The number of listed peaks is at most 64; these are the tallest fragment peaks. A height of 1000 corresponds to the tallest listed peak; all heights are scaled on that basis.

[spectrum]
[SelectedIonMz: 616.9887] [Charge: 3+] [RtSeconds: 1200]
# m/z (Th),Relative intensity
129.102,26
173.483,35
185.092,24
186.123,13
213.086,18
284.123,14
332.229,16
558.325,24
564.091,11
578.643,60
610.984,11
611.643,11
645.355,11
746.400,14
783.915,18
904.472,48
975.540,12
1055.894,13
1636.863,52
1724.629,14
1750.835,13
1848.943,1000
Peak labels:
1848.943 precursor
578.643 y17+++
1636.863 y16
904.472 y9
129.102 y1-H2O
185.092 a2
558.325 y5
213.086 b2
332.229 y3
746.400 y7
284.123 b3
610.984 precursor-H2O+++
645.355 y6
Best candidate: DPANGKFSKSATSPEGKK
Reliability: probable
Modifications: none
Chemical formula: C79H129N23O28
Calculated monoisotopic mass: 1847.9377 Da
Precursor mass error: +3.5 ppm
Protein match: Elongation factor 2 (EEF2, P13639)
Position in protein: 267-284
Precursor neutral mass: 1847.944 Da
Residues the ladder does not order: N4-K9, S10-A11, P14-E15, G16-K18

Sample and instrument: Origin (species): Homo sapiens. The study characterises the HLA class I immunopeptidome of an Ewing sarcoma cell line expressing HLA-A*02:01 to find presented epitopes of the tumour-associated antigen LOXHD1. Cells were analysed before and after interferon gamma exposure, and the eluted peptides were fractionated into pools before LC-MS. Sample details: run type: fraction series; strain: SK-N-MC expressing HLA-A*02:01; material: cells; health: Ewing sarcoma; treatment: untreated; extract: HLA class I peptides (bb7.2 immunoprecipitation); fraction: 2. Protease digestion: not performed. Acquired on Orbitrap Fusion.